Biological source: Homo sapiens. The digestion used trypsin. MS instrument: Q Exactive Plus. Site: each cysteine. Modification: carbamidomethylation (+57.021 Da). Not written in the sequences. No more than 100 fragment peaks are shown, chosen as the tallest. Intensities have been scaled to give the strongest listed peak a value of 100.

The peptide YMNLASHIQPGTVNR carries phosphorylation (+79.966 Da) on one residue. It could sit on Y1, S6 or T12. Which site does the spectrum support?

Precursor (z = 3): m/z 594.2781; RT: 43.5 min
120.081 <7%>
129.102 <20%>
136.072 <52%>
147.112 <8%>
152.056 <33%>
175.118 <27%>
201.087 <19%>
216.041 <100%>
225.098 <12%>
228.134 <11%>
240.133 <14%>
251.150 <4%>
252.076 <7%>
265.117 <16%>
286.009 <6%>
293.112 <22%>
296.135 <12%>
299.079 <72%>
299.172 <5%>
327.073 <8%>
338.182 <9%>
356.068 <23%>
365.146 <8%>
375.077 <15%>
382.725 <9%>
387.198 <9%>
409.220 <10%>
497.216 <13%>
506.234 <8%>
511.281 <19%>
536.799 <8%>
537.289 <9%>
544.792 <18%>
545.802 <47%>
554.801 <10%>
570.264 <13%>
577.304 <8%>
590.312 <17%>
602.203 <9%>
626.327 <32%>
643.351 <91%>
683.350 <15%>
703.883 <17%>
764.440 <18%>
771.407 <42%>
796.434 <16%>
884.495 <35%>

For b2 at 375.077, y11++ at 590.312 and y13++ at 703.883, Y1 gives a match and placement on S6 gives none. ion(s): y6 at 643.351, y7 at 771.407 and y8 at 884.495 | fits: Y1 | does not fit: T12. The modification is assigned to Y1: Y(+79.97)MNLASHIQPGTVNR.

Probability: 98%
Assignments: 175.118 = y1 | 643.351 = y6 | 771.407 = y7 | 884.495 = y8 | 511.281 = y9++ | 554.801 = y10++ | 590.312 = y11++ | 703.883 = y13++ | 375.077 = b2 | 602.203 = b4 | 626.327 = y6-NH3 | 216.041 = a1 | 225.098 = int. SH | 228.134 = int. NL | 251.150 = int. HI | 296.135 = int. ASH | 299.172 = int. NLA | 338.182 = int. SHI | 409.220 = int. LASH